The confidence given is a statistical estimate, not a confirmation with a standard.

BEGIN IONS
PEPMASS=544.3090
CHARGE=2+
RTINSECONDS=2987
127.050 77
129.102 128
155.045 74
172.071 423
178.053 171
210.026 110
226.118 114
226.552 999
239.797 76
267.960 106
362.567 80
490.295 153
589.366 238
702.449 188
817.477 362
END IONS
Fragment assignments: y4 (490.295) | y5 (589.366) | y6 (702.449) | y7 (817.477) | b2 (172.071) | b2-NH3 (155.045)
Call: GNVDIVLTTR
Chance of being right: 99%
Alternatives: none
PTMs: none
Calculated mass: 1086.6033 Da
Precursor error: +0.1 ppm
Cleavages seen: 5 of 9
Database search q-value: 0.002
Precursor neutral mass: 1086.603 Da
Termini: one end was not made by the enzyme
Residues whose order the peaks leave open: G1-N2, L7-R10

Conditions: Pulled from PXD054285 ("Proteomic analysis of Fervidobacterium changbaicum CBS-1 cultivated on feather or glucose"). The biological material was derived from Fervidobacterium changbaicum. Experimental condition: strain: CBS-1; genome: CP026721. The proteins underwent trypsin digestion. Run on Orbitrap Exploris 480.